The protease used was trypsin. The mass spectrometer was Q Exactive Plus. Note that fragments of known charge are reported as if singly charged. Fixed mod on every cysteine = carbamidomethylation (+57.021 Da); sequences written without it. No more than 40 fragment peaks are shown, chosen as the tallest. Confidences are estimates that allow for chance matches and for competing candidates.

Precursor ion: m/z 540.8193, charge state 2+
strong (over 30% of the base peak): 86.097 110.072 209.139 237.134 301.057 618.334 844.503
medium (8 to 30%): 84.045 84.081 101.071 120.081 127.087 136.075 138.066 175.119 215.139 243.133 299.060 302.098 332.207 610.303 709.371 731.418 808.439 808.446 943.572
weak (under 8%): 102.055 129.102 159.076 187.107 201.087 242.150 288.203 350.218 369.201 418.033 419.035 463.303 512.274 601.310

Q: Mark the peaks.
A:
* 175.12 = y1 +R
* 618.33 = y5
* 731.42 = y6 +L
* 844.50 = y7 +L
* 943.57 = y8 +V
* 237.13 = b2 +HV
* 350.22 = b3 +L
* 463.30 = b4 +L
* 601.31 = y5-NH3
* 332.21 = b3-H2O
* 209.14 = a2
* 84.05 = immonium Q-NH3
* 86.10 = immonium L/I
* 101.07 = immonium Q
* 110.07 = immonium H
* 120.08 = immonium F

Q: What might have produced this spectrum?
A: HVLLPQAFR (very strong)

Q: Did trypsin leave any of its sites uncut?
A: The peptide contains none.

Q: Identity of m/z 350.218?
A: Peak at m/z 350.218, assigned b3: the first 3 residues (HVL), charge 1+.

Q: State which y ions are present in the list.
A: y1, y5, y6, y7 and y8.

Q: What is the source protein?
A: ABC transporter permease subunit (glnM_3, A0A072ZIJ3), residues 158 to 166; it is shared, with other genes numbering 3.